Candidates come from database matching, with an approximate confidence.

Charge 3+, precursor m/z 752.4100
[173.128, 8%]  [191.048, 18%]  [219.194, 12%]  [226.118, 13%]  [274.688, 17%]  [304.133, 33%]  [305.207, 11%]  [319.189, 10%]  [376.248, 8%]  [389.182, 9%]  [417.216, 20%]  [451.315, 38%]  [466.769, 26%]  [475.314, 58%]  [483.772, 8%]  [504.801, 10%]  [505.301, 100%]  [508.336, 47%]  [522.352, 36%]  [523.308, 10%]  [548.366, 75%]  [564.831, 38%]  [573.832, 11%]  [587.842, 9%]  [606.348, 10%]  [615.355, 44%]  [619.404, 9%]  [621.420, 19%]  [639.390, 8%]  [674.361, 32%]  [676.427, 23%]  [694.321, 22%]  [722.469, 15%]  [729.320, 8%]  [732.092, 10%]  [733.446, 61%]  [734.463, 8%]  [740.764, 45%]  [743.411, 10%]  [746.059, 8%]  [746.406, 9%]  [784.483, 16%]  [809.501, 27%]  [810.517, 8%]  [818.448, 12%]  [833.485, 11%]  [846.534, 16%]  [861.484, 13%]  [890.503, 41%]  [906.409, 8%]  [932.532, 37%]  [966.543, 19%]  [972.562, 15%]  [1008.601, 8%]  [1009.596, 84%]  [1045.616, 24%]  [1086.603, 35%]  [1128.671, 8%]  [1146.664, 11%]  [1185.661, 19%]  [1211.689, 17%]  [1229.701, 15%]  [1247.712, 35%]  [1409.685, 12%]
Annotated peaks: int(GAP) 226.118; y2++ 274.688; b1+ 376.248; y1+ 451.315; b2+ 475.314; y2+ 548.366; y3+ 619.404; y10-H2O++ 674.361; y4+ 676.427; y5+ 733.446; precursor-H2O+++ 746.406; b5+ 833.485; y6+ 846.534; b6+ 890.503; b10+ 1409.685
Possible identities:
  (+304.21)-AVPFNGW(+15.99)TSELGGAPK(+304.21) - 0.70

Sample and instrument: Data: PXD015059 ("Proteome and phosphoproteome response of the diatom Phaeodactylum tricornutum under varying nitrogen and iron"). The biological source of the sample is Phaeodactylum tricornutum. Experimental condition: material: cells. The sample was digested using trypsin. Acquisition was done on LTQ Orbitrap Velos.